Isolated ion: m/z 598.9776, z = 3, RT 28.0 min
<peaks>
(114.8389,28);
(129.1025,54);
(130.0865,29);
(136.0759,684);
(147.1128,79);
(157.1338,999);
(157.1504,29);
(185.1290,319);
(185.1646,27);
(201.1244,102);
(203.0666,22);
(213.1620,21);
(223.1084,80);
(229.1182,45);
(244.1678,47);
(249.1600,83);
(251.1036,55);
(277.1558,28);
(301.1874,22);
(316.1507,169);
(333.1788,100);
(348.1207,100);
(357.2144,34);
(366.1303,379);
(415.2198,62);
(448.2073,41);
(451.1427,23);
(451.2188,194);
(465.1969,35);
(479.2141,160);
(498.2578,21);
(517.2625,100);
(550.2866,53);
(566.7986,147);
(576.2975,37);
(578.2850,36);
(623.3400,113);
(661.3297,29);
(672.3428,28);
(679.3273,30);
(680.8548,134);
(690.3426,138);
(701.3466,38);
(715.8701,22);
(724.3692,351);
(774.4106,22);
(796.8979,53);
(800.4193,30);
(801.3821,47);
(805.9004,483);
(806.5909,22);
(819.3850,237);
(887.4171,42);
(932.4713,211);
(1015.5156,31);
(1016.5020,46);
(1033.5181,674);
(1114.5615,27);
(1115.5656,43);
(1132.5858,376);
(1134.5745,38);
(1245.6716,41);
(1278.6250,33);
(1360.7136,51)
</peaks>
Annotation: y1 +K = 147.1128; y3 +GE = 333.1788; y4 +D = 448.2073; y5 +K = 576.2975; y6 +N = 690.3426; y7 +E = 819.3850; y8 +L = 932.4713; y9 +T = 1033.5181; y9^2 = 517.2625; y10 +V = 1132.5858; y10^2 = 566.7986; y11 +I = 1245.6716; y11^2 = 623.3400; y12^2 +D = 680.8548; y13^2 +S = 724.3692; y14^2 +Y = 805.9004; b2 +AL = 185.1290; y1-18 = 129.1025; y1-17 = 130.0865; y3-17 = 316.1507; y7-18 = 801.3821; y9-18 = 1015.5156; y10-17 = 1115.5656; y14-18^2 = 796.8979; a2 = 157.1338; internal IV-28 = 185.1646; internal VT = 201.1244; internal SD = 203.0666; internal IV = 213.1620; internal YS-28 = 223.1084; internal DI = 229.1182; internal LY-28 = 249.1600; internal YS = 251.1036; internal LY = 277.1558; internal YSD-18 = 348.1207; internal YSD = 366.1303; internal SDIV = 415.2198; internal LYSD = 479.2141; Y immonium = 136.0759
Best candidate: ALYSDIVTLENKDGEK
Match confidence: secure, 99%
Close rivals: nothing close
Molecular formula: C78H127N19O29
Theoretical neutral mass: 1793.9047 Da
Error: +3.5 ppm
Bond coverage: 13 of 15
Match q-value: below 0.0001
Species: Methanococcus maripaludis
Residues whose order the peaks leave open: A1-L2, G14-E15

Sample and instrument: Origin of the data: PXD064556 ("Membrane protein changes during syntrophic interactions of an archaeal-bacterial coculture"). The study covers Nitratidesulfovibrio vulgaris str. Hildenborough and Methanococcus maripaludis S2. Sample conditions: treatment: monoculture; material: whole cells; medium: CCMA medium, anaerobic, 37 °C; time: stationary phase. Protease for the digest: trypsin. The instrument in this experiment was Orbitrap Exploris 480; ions were fragmented by HCD.